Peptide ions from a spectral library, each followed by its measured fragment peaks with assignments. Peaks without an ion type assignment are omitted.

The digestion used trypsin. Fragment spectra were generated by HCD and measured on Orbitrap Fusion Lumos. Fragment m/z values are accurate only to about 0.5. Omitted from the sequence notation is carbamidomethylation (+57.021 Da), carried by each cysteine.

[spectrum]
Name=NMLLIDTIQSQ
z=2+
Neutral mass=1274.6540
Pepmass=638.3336
216.1/0.16 y2-H2O;
217.1/0.19 y2-NH3;
218.1/0.30 a2;
229.0/0.09 b2-NH3;
234.1/0.61 y2;
246.1/0.45 b2;
341.2/0.11 b3-H2O;
342.2/0.14 b3-NH3;
344.2/0.26 y3-H2O;
359.2/1.00 b3;
360.2/0.17 b3 isotope;
362.1/0.17 y3;
455.2/0.13 b4-NH3;
457.3/0.10 y4-H2O;
458.2/0.11 y4-NH3;
472.3/0.38 b4;
473.2/0.15 b4 isotope;
568.4/0.09 b5-NH3;
783.4/0.13 b7-H2O;
801.4/0.10 b7;
804.5/0.09 y7
Confidence: secure

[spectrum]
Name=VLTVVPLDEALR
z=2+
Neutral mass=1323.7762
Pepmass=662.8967
175.1/0.02 y1;
185.3/0.09 a2;
213.2/0.11 b2;
296.2/0.16 b3-H2O;
314.2/0.14 b3;
359.2/0.02 y3;
385.3/0.04 a4;
395.3/0.17 b4-H2O;
396.4/0.03 b4-H2O isotope;
407.3/0.09 y7^2+;
413.3/0.08 b4;
414.4/0.02 b4 isotope;
456.9/0.04 y8^2+;
484.3/0.02 a5;
488.3/0.07 y4;
489.3/0.02 y4 isotope;
494.3/0.04 b5-H2O;
495.3/0.01 b5-H2O isotope;
603.3/0.03 y5;
716.4/0.02 y6;
796.5/0.03 y7-NH3;
797.5/0.01 y7-NH3 isotope;
813.5/1.00 y7;
814.5/0.39 y7 isotope;
912.5/0.31 y8;
913.5/0.13 y8 isotope;
1011.6/0.12 y9;
1012.7/0.06 y9 isotope;
1112.6/0.24 y10;
1113.6/0.14 y10 isotope
Confidence: secure

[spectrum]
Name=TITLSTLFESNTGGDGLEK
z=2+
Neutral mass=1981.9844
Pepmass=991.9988
187.2/0.37 a2;
215.2/0.32 b2;
258.1/0.05 y2-H2O;
276.2/0.05 y2;
298.3/0.31 b3-H2O;
316.2/0.30 b3;
411.3/0.19 b4-H2O;
429.3/0.08 b4 or y4-NH3;
446.3/0.27 y4;
447.3/0.05 y4 isotope;
480.3/0.10 y10-H2O^2+;
498.4/0.13 b5-H2O;
516.3/0.05 b5;
561.3/0.08 y5;
599.4/0.09 b6-H2O;
618.4/0.13 y6;
675.4/0.25 y7;
676.5/0.10 y7 isotope;
712.5/0.07 b7-H2O;
776.4/0.19 y8;
777.4/0.05 y8 isotope;
890.5/0.17 y9;
891.5/0.07 y9 isotope;
960.5/0.08 y10-NH3;
977.5/0.51 y10;
978.5/0.19 y10 isotope;
1088.6/0.11 y11-H2O;
1106.6/0.46 y11;
1107.5/0.18 y11 isotope;
1235.6/0.08 y12-H2O;
1236.6/0.09 y12-NH3;
1253.6/1.00 y12;
1254.6/0.46 y12 isotope;
1366.7/0.33 y13;
1367.8/0.18 y13 isotope;
1449.8/0.05 y14-H2O;
1467.8/0.30 y14;
1468.8/0.19 y14 isotope;
1536.8/0.08 y15-H2O;
1554.8/0.42 y15;
1555.8/0.23 y15 isotope;
1667.9/0.07 y16;
1668.9/0.07 y16 isotope;
1768.9/0.12 y17;
1770.0/0.09 y17 isotope
Confidence: secure

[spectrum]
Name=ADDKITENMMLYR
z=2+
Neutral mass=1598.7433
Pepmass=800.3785
169.1/0.04 b2-H2O;
175.1/0.08 y1;
187.1/0.02 b2;
302.1/0.03 b3;
338.2/0.06 y2;
412.2/0.07 b4-H2O;
430.2/0.08 b4;
451.3/0.05 y3;
515.3/0.04 a5;
525.3/0.13 b5-H2O;
543.3/0.17 b5;
544.2/0.04 b5 isotope;
582.4/0.06 y4;
583.5/0.02 y4 isotope;
644.3/0.05 b6;
707.7/0.10 y11^2+;
713.4/0.05 y5;
773.4/0.03 b7;
827.4/0.18 y6;
828.4/0.05 y6 isotope;
869.4/0.04 b8-H2O;
956.5/0.20 y7;
957.5/0.11 y7 isotope;
1039.5/0.06 y8-H2O;
1057.5/1.00 y8;
1058.5/0.54 y8 isotope;
1153.6/0.03 y9-NH3;
1170.6/0.44 y9;
1171.6/0.29 y9 isotope;
1245.7/0.03 b11-NH3;
1298.7/0.03 y10
Confidence: secure

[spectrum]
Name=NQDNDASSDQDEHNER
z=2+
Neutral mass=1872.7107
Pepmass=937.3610
418.3/0.45 y3;
555.2/1.00 y4;
570.3/0.48 b5-NH3;
684.4/0.54 y5;
727.2/0.46 b7-H2O;
759.1/0.85 y13^2+;
928.6/0.98 p-H2O^2+;
1025.4/0.42 y8-NH3;
1129.6/0.56 y9;
1130.5/0.44 y9 isotope;
1216.5/0.68 y10;
1287.6/0.42 y11;
1516.7/0.54 y13;
1631.6/0.54 y14
Confidence: secure

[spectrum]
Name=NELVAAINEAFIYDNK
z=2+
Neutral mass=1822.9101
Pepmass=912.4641
216.1/0.14 a2;
226.1/0.09 b2-H2O;
243.3/0.06 y2-H2O;
244.1/0.74 b2;
261.1/0.18 y2;
329.2/0.09 a3;
339.2/0.09 b3-H2O;
357.2/1.00 b3;
358.1/0.13 b3 isotope;
376.2/0.13 y3;
428.3/0.13 a4;
439.3/0.08 b4-NH3;
456.3/0.16 b4;
457.2/0.06 b4 isotope;
499.3/0.16 a5;
510.3/0.07 b5-NH3;
527.3/0.10 b5;
539.3/0.51 y4;
540.3/0.08 y4 isotope;
570.3/0.09 a6;
581.3/0.11 b6-NH3;
598.4/0.12 b6;
652.4/0.29 y5;
653.4/0.07 y5 isotope;
799.5/0.23 y6;
800.5/0.07 y6 isotope;
870.5/0.18 y7;
871.5/0.07 y7 isotope;
999.5/0.08 y8;
1096.5/0.05 y9-NH3;
1113.6/0.34 y9;
1114.6/0.17 y9 isotope;
1226.7/0.28 y10;
1227.7/0.11 y10 isotope;
1297.7/0.28 y11;
1298.7/0.17 y11 isotope;
1368.8/0.54 y12;
1369.8/0.32 y12 isotope;
1467.8/0.22 y13;
1468.9/0.12 y13 isotope
Confidence: secure